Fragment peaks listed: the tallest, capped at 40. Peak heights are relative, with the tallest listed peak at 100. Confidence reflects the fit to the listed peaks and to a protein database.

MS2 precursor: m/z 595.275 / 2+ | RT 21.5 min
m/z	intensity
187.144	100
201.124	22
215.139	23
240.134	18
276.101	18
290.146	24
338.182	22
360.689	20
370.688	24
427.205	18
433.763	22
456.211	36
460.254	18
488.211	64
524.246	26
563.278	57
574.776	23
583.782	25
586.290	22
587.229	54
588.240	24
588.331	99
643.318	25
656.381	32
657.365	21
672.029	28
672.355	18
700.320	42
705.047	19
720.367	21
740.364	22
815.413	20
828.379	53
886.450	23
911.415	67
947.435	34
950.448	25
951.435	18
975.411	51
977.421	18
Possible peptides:
* TIM(ox)QLC(cam)HDR | 0.99
Mods: oxidation on M3 and carbamidomethylation on C6
Formula: C47H80N16O16S2
Theoretical neutral mass: 1188.5380 Da
Matched intensity: 44%
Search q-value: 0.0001
Neutral mass: 1188.535 Da
Stretches of unproven order: T1-I2, L5-C6, D8-R9
Assignments: [(290.15, "y2"), (427.21, "y3"), (700.32, "y5"), (828.38, "y6"), (975.41, "y7"), (488.21, "y7²⁺"), (215.14, "b2"), (911.42, "y7-CH4SO"), (456.21, "y7-CH4SO²⁺"), (586.29, "b5-NH3"), (951.44, "b8-CH4SO"), (187.14, "a2"), (563.28, "parent-CH4SO²⁺")]

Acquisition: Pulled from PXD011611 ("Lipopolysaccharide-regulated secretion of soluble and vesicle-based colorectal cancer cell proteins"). Organism: Homo sapiens. The proteins had been digested by trypsin. The spectra come from Q Exactive, and fragmentation was by HCD.